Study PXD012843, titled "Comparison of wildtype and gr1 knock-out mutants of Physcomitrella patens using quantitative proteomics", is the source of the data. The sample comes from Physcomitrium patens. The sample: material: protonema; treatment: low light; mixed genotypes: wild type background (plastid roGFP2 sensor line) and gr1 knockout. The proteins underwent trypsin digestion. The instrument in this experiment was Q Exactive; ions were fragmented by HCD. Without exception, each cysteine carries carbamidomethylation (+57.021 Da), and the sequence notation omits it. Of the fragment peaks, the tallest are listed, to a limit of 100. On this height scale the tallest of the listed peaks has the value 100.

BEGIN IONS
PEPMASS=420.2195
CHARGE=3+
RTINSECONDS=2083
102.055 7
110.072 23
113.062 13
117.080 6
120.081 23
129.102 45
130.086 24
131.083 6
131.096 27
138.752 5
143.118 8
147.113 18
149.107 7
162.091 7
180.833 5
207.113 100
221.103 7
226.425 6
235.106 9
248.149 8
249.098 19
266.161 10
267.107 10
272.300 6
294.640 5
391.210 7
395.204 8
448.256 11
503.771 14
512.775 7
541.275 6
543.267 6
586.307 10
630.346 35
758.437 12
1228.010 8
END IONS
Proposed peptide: SFEHKPSEGLK
P(correct): 0.99
PTMs: none; Molecular formula: C56H87N15O18; Calculated monoisotopic mass: 1257.6354 Da; Precursor error: +1.0 ppm; Precursor neutral mass: 1257.637 Da; Order taken from the database: P6-L10
Interpreted peaks:
102.055	imm E
110.072	imm H
120.081	imm F
129.102	y1-H2O
130.086	y1-NH3
147.113	y1
207.113	a2
235.106	b2
249.098	internal EH-H2O
266.161	internal HK
267.107	internal EH
391.210	y10³⁺
395.204	internal EHK
448.256	y8²⁺
503.771	y9-H2O²⁺
512.775	y9²⁺
586.307	y10²⁺
630.346	y6
758.437	y7